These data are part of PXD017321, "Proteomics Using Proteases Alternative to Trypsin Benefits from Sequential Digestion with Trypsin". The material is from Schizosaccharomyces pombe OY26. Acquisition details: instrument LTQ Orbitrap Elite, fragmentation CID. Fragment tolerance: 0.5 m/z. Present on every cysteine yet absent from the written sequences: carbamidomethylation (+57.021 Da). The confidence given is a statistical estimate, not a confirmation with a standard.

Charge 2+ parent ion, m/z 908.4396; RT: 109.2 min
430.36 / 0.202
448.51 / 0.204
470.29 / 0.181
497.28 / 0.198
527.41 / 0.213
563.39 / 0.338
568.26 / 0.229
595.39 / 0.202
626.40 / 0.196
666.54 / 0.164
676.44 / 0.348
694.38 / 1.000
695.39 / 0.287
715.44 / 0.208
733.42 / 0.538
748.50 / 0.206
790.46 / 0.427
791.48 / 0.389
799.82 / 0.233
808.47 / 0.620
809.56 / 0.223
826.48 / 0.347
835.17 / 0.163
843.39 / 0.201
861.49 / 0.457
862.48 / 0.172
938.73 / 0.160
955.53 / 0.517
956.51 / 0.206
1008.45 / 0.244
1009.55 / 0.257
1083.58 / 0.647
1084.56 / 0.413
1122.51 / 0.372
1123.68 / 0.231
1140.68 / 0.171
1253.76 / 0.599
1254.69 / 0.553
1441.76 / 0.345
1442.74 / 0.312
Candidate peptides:
* FGKDFVNFQGLGMGVAE (confidence 99%)
Modified residues: none | Calculated mass: 1814.8662 Da | Explained intensity: 78% | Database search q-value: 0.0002 | Protein match: Putative phosphoserine aminotransferase (SPAC1F12.07, Q10349) | Observed mass: 1814.865 Da | Order not shown by the fragments: F1-F5, G12-M13, G14-E17
Peaks accounted for: 430.36 b4-18 | 563.39 y6 | 595.39 b5 | 666.54 a6 | 676.44 y7 | 694.38 b6 | 695.39 b6 13C | 715.44 y8-18 | 733.42 y8 | 790.46 b7-18 | 808.47 b7 | 809.56 b7 13C | 835.17 y16^2 or b16^2 | 843.39 y9-18 | 861.49 y9 | 862.48 y9 13C | 955.53 b8 | 956.51 b8 13C | 1008.45 y10 | 1083.58 b9 | 1084.56 b9 13C | 1122.51 y11 | 1123.68 y11 13C | 1140.68 b10 | 1253.76 b11 | 1254.69 b11 13C | 1441.76 b13 | 1442.74 b13 13C